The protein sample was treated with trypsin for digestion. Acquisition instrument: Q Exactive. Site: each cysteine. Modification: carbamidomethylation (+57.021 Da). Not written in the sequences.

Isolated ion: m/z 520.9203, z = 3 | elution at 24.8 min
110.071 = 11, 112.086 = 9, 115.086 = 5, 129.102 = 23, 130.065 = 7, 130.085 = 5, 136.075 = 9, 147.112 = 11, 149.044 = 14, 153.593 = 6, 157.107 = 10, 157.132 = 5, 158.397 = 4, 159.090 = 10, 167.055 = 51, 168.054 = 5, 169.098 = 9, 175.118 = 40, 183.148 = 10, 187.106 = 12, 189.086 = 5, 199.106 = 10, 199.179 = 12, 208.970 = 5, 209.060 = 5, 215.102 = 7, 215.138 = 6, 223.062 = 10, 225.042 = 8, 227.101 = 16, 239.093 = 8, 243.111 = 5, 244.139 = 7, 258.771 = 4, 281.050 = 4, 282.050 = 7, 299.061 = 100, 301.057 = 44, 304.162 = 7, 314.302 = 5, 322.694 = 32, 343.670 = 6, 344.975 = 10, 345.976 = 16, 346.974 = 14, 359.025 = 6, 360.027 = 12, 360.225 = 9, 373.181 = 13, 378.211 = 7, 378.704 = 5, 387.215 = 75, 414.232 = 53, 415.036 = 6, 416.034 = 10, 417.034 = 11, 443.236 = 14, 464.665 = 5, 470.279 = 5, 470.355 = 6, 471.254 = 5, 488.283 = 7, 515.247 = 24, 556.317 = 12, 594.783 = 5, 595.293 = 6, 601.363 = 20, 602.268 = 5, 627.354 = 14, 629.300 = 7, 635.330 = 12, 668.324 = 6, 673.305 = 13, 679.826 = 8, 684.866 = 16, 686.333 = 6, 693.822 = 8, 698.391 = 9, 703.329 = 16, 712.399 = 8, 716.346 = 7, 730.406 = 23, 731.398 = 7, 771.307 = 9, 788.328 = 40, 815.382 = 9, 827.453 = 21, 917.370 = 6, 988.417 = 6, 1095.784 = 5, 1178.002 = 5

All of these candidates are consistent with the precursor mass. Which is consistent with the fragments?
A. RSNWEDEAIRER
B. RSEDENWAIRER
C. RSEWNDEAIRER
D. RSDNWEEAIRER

C; RSEWNDEAIRER. The counts of b and y ions that match are 11 for A, 10 for B, 13 for C and 10 for D.

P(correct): 99%
Ion assignments:
  112.086 imm(R-NH3)
  157.107 y1-H2O+
  159.090 imm(W)
  175.118 y1+
  244.139 b2+
  304.162 y2+
  322.694 y5++
  373.181 b3+
  378.211 y6-H2O++
  378.704 y6-NH3++
  387.215 y6++
  443.236 y3-NH3+
  515.247 precursor-NH3+++
  556.317 y4-NH3+
  594.783 y9++
  627.354 y5-NH3+
  629.300 b10++
  673.305 b5+
  693.822 b11++
  771.307 b6-NH3+
  788.328 b6+
  917.370 b7+
  988.417 b8+